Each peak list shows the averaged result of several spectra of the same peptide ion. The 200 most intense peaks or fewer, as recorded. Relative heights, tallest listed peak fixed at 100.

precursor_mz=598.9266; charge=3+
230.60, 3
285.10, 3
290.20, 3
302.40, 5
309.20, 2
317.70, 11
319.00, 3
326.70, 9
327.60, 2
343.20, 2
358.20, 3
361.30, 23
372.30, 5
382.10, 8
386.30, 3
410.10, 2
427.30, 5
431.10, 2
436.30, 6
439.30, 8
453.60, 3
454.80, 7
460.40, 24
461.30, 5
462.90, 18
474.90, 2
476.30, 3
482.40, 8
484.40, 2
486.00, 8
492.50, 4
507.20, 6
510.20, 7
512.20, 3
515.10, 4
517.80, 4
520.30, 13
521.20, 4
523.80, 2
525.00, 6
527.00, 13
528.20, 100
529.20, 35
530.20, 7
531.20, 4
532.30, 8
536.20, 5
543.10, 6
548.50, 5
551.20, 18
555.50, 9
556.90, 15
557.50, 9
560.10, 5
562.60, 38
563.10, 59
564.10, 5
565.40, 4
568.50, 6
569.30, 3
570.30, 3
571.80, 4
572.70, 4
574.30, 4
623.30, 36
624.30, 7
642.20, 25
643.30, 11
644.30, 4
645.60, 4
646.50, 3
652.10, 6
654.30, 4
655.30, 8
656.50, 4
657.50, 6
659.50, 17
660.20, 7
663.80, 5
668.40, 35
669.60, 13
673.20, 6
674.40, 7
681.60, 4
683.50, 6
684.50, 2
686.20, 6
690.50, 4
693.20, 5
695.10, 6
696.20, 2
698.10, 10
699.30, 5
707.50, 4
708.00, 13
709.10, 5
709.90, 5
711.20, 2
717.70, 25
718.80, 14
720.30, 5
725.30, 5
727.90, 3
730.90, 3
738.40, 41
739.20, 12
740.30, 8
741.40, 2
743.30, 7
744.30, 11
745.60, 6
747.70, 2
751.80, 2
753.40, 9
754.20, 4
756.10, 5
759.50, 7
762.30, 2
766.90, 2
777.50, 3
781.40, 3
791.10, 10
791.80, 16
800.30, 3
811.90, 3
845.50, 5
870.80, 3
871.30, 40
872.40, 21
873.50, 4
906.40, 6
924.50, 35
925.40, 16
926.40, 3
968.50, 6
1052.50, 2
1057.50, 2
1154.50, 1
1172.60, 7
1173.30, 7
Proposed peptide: HGTWC[Carbamidomethyl]TQWDYVADR
Confidence in the match: secure
Modified residues: carbamidomethylation on C5
Molecular formula: C79H107N23O24S
Bonds covered: 9 of 13
Protein: Protein MalY (malY, P23256)
Residues whose order the peaks leave open: H1-W4, D13-R14
Fragment ions: y2 (290.20) | y3 (361.30) | y4 (460.40) | y5 (623.30) | y6 (738.40) | y7 (924.50) | y7^2 (462.90) | y8 (1052.50) | y8^2 (527.00) | b4 (482.40) | b5 (642.20) | b6 (743.30) | b7 (871.30) | b8 (1057.50) | b9 (1172.60) | b10^2 (668.40) | b11^2 (717.70) | b12^2 (753.40) | b8-18^2 (520.30) | b10-18^2 (659.50) | b12-18^2 (744.30) | y4 iso1 (461.30) | b5 iso1 (643.30) | b7 iso1 (872.40) | y7 iso1 (925.40)

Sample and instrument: Species sampled: Escherichia coli. Ions fragmented via CID. Expect fragment mass errors of up to 0.5 m/z.